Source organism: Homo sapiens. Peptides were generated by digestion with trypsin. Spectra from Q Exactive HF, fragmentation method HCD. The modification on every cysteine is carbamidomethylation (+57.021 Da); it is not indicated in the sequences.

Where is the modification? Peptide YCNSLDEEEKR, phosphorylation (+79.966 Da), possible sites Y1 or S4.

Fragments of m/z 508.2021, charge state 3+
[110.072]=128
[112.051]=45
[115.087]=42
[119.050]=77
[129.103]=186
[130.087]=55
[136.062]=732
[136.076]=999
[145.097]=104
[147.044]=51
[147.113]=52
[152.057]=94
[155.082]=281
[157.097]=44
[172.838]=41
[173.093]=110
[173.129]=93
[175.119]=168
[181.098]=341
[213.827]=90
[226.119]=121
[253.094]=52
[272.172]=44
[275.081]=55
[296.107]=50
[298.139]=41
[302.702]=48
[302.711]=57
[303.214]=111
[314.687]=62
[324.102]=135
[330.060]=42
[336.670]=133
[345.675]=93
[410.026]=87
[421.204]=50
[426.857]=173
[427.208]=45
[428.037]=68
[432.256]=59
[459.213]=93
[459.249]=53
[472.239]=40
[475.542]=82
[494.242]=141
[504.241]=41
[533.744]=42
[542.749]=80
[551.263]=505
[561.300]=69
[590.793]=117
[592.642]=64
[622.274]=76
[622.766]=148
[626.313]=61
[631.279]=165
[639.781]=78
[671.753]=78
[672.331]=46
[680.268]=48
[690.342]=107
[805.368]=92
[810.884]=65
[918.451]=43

A modification at S4 accounts for b2 at 324.102 and y10++ at 680.268, whereas one at Y1 does not. Answer: S4 (YCNS(+79.97)LDEEEKR).

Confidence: confident, 99%
Labelled peaks: 136.076 [Imm-Y], 175.119 [y1], 275.081 [internal CN], 296.107 [a2], 303.214 [y2], 324.102 [b2], 336.670 [y5-H2O++], 345.675 [y5++], 432.256 [y3], 475.542 [precursor-H3PO4+++], 494.242 [y8-H3PO4++], 551.263 [y9-H3PO4++], 561.300 [y4], 631.279 [y10-H3PO4++], 671.753 [y10-NH3++], 672.331 [y5-H2O], 680.268 [y10++], 690.342 [y5], 805.368 [y6], 918.451 [y7]